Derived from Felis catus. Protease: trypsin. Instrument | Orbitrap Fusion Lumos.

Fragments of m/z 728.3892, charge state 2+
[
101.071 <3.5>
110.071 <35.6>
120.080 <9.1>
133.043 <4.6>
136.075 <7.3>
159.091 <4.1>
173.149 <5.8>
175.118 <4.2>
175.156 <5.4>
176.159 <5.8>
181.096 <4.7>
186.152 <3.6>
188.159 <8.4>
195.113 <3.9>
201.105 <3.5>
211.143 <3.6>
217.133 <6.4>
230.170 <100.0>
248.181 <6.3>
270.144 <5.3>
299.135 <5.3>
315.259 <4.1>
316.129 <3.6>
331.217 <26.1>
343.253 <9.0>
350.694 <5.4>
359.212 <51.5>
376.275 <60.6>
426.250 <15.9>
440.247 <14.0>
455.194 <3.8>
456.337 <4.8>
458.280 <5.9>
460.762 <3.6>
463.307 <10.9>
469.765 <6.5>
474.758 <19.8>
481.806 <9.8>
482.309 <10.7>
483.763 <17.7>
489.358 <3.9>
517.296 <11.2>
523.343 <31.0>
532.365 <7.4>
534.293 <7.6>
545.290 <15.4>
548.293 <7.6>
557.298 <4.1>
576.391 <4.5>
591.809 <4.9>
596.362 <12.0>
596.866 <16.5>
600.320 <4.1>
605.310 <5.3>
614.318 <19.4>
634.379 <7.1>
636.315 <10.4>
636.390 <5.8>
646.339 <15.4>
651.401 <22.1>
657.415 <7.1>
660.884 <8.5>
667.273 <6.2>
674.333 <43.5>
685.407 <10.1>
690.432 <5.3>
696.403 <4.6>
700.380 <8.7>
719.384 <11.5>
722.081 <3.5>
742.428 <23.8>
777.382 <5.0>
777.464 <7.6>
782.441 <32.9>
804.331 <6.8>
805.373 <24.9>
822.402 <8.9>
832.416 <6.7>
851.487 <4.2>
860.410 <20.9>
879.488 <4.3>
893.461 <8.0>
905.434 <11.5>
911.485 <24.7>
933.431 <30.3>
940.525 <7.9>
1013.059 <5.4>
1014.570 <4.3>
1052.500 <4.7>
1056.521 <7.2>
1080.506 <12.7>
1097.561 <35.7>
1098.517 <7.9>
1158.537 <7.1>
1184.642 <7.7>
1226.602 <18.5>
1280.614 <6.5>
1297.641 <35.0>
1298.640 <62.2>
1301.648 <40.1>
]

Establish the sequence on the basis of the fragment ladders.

The neutral mass is 1454.764 Da for the 2+ precursor at m/z 728.3892.

y ions read from the C-terminal end; the starting point is water plus a proton (19.018):
y1 376.275: +357.257 = K(+229.16)
y2 523.343: +147.068 = F
y3 651.401: +128.058 = Q
y4 782.441: +131.040 = M
y5 911.485: +129.044 = E
y6 1097.561: +186.076 = W
Difference between MH+ and the last y ion: 358.21 = E with the terminal +229.16

b series from the N-terminal end, starting value H+ (1.007):
b1 359.212: +358.205 = E with the terminal +229.16
b2 545.290: +186.078 = W
b3 674.333: +129.043 = E
b4 805.373: +131.040 = M
b5 933.431: +128.058 = Q
b6 1080.506: +147.075 = F
Beyond the last b ion, up to the whole peptide (MH+, less water): 357.25 = K(+229.16)

The spectrum matches (tmt)-EWEMQFK(tmt), whose calculated mass is 1454.763 Da.

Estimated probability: 0.99
Peaks accounted for: imm(Q) = 101.07; imm(F) = 120.08; imm(W) = 159.09; tag ion = 230.17; a1 = 331.22; b1 = 359.21; y1 = 376.28; a2 = 517.30; y2 = 523.34; b2 = 545.29; y3-17 = 634.38; a3 = 646.34; y3 = 651.40; b3 = 674.33; prec-18(2+) = 719.38; a4 = 777.38; y4 = 782.44; b4 = 805.37; a5 = 905.43; y5 = 911.49; b5 = 933.43; a6 = 1052.50; b6 = 1080.51; y6 = 1097.56